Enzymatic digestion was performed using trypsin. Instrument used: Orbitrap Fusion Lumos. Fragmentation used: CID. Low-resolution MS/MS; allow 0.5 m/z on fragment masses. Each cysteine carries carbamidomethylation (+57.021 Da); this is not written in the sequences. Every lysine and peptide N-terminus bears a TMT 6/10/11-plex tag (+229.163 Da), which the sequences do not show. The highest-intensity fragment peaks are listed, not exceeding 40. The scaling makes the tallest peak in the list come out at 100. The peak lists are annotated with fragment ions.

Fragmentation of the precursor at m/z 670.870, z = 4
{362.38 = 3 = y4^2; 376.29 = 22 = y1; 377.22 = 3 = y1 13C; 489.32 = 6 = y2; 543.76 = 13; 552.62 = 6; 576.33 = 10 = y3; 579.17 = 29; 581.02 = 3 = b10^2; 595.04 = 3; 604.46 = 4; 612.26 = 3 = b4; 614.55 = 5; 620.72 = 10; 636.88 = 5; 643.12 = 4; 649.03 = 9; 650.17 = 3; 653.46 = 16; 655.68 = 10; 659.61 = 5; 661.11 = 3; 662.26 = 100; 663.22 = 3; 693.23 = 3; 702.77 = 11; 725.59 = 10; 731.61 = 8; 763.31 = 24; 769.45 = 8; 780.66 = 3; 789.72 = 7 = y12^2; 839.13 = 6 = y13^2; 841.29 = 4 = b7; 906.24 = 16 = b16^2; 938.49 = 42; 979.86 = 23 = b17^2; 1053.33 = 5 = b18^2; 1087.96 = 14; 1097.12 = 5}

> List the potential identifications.
TPALGGDYVGVHPM(ox)GLFFSLK
Match confidence: 0.98